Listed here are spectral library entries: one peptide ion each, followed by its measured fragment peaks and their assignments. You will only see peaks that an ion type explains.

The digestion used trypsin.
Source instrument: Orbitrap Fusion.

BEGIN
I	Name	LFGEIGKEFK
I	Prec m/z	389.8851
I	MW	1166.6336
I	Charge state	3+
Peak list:
120.080=999 = imm F
129.102=221 = y1-H2O
130.086=85 = y1-NH3
147.112=148 = y1
159.076=132 = int. GE-CO
177.102=99 = int. FG-CO
186.123=108 = int. GK
187.071=172 = int. GE
205.097=263 = int. FG
215.139=32 = int. EI-CO
233.164=347 = a2
243.133=22 = int. EI
261.159=47 = b2
276.169=48 = y2-H2O
277.118=15 = int. EF
294.181=290 = y2
297.156=38 = int. GKE-H2O
299.207=29 = int. IGK
300.155=38 = int. GEI
304.675=14 = y5 2+
315.166=53 = int. GKE
334.139=255 = int. FGE
357.176=24 = int. GEIG
361.216=177 = y6 2+
405.213=90 = y3-H2O
416.731=110 = y7-H2O 2+
419.227=32 = a4
423.223=91 = y3
425.737=37 = y7 2+
428.250=92 = int. EIGK
445.243=32 = y8-H2O 2+
447.224=30 = b4
454.247=348 = y8 2+
462.235=74 = int. GKEF
518.778=14 = y9-H2O 2+
527.782=268 = y9 2+
533.306=13 = y4-H2O
551.318=56 = y4
590.329=77 = y5-H2O
608.339=645 = y5
703.412=16 = y6-H2O
721.423=421 = y6
832.454=34 = y7-H2O
850.463=97 = y7
889.468=30 = y8-H2O
907.485=215 = y8
END
Match probability: 99%

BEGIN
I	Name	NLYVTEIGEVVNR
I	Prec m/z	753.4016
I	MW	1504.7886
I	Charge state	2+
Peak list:
136.076=658 = imm Y
175.119=183 = y1
200.139=434 = a2
228.133=250 = b2
391.198=513 = b3
673.364=477 = y6
786.443=282 = y7
1016.542=999 = y9
1115.603=516 = y10
1278.674=199 = y11
END
Match probability: 99%